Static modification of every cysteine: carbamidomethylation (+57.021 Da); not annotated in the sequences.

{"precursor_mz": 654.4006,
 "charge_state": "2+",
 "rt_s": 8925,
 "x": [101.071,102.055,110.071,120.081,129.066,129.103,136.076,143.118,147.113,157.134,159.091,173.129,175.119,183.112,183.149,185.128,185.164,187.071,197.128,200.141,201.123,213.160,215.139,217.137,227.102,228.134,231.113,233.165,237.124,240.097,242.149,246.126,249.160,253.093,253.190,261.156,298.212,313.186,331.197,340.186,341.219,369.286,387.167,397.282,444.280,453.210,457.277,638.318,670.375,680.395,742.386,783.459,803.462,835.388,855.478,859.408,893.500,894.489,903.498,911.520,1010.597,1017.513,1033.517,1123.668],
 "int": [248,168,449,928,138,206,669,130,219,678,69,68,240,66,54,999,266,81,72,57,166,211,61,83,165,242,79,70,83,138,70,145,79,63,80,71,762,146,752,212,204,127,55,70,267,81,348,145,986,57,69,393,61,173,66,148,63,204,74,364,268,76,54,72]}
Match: ALLVQLPELPSK, 0.99
Elemental formula: C61H106N14O17
Calculated mass: 1306.7860 Da
Mass error: +0.5 ppm
Explained intensity: 61%
Bond coverage: 8 of 11
Species: Homo sapiens
Neutral mass: 1306.787 Da
Peptide ends: one end was not made by the enzyme
Residues the ladder does not order: A1-L2, P7-E8, P10-S11
Fragment assignments: {"immonium Q": 101.071, "immonium E": 102.055, "y1-H2O": 129.103, "y1": 147.113, "a2": 157.134, "b2": 185.128, "int(LV-CO)": 185.164, "int(VQ-CO)": 200.141, "int(LV)": 213.160, "int(PE)": 227.102, "int(VQ)": 228.134, "int(QL)": 242.149, "b3": 298.212, "y3-H2O": 313.186, "y3": 331.197, "int(LPE)": 340.186, "int(LVQ)": 341.219, "a4": 369.286, "b4": 397.282, "y4": 444.280, "y6": 670.375, "y7": 783.459, "y8-H2O": 893.500, "y8-NH3": 894.489, "y8": 911.520, "y9": 1010.597, "y10": 1123.668}

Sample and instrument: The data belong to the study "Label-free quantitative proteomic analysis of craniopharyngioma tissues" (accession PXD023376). Source organism: Homo sapiens. Experimental condition: material: tumor tissue; clinical group: adamantinomatous craniopharyngioma. Proteolysis: trypsin. Acquisition: HCD on Q Exactive Plus.